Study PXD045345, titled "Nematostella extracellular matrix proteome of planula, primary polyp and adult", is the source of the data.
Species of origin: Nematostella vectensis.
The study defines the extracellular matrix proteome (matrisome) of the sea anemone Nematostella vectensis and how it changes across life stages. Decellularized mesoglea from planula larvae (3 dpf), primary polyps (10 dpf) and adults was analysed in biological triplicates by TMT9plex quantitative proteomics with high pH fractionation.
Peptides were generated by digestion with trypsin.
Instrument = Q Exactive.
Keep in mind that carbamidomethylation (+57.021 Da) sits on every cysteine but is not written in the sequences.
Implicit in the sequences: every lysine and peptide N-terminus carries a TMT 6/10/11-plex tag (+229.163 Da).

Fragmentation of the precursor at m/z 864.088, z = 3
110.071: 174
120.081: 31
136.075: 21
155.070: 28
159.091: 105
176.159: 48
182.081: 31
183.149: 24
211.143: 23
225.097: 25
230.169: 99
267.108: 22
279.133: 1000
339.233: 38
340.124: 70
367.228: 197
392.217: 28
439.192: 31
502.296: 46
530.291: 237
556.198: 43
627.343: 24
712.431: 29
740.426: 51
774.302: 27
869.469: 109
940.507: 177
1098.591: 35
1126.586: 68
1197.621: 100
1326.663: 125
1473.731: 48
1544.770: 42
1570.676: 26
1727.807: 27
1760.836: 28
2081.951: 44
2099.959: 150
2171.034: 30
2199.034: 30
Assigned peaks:
Imm-H 110.071
Imm-F 120.081
Imm-Y 136.075
Imm-W 159.091
y1 182.081
internal-PI-CO 183.149
internal-PI 211.143
internal-HS 225.097
tag ion 230.169
internal-EH 267.108
y2 279.133
a1 339.233
internal-HSD 340.124
b1 367.228
y3 392.217
internal-HSDV 439.192
a2 502.296
b2 530.291
b3 627.343
a4 712.431
b4 740.426
b5 869.469
b6 940.507
a7 1098.591
b7 1126.586
b8 1197.621
b9 1326.663
b10 1473.731
b11 1544.770
b13 1760.836
b16-H2O 2081.951
b16 2099.959
a17 2171.034
b17 2199.034
Possible peptides:
1) HYPIEAWAEFASEHSDVLPY (prob. 0.99)
Calculated monoisotopic mass: 2589.2379 Da
Share of listed intensity explained: 94%
Bonds covered: 16 of 19
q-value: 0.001
Source protein: GMP reductase (NEMVEDRAFT_v1g227565, A7SWU4)
Specificity: one end was not made by the enzyme
Residues whose order the peaks leave open: S12-E13, H14-D16